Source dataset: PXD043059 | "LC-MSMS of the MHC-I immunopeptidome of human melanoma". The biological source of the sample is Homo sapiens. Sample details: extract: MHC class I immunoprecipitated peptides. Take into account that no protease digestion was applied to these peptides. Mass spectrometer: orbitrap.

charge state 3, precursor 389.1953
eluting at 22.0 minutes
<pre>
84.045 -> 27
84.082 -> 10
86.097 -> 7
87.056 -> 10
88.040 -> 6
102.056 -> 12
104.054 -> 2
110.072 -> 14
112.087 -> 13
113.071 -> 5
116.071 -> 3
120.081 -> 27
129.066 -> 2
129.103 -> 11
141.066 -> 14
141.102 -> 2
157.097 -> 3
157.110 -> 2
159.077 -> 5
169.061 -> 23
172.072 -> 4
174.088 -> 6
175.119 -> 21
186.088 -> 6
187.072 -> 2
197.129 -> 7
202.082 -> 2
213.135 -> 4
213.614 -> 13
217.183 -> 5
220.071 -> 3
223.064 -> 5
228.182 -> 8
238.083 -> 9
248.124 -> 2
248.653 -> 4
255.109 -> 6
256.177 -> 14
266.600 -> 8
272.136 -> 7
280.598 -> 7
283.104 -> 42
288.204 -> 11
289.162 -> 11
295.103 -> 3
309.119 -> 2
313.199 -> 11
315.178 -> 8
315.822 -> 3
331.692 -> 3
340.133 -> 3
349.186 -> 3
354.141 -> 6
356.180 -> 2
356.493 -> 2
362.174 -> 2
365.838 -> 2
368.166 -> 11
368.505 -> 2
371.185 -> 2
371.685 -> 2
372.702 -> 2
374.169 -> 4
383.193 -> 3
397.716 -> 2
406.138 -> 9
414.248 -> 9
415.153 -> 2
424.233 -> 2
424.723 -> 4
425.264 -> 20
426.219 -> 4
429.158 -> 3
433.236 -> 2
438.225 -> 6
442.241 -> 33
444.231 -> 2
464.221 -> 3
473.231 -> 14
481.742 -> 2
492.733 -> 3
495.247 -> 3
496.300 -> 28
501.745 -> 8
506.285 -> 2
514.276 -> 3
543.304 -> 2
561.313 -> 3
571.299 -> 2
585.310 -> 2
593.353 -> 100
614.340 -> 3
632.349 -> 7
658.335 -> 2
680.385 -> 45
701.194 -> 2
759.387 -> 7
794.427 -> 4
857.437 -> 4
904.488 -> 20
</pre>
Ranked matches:
1) EGNANSPAHLR, probability 99%
Molecular formula: C47H76N18O17; Theoretical neutral mass: 1164.5636 Da; Precursor mass error: +0.4 ppm; Intensity explained: 53%; Bonds covered: 9 of 10; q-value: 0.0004; Order not shown by the fragments: E1-G2
Annotation:
  84.045 imm(E-18)
  86.097 imm(L/I)
  87.056 imm(N)
  102.056 a1
  110.072 imm(H)
  112.087 imm(R-17)
  157.110 y1-18
  159.077 a2
  169.061 b2-18
  172.072 GN internal
  174.088 NS-28 internal
  175.119 y1
  186.088 NA internal
  187.072 b2
  202.082 NS internal
  213.135 y3(2+)
  248.653 y4(2+)
  283.104 b3-18
  288.204 y2
  289.162 y8(3+)
  331.692 y6-18(2+)
  354.141 b4-18
  383.193 precursor-18(3+)
  397.716 y7(2+)
  424.233 y8-18(2+)
  424.723 y8-17(2+)
  425.264 y3
  433.236 y8(2+)
  481.742 y9-17(2+)
  496.300 y4
  593.353 y5
  680.385 y6
  794.427 y7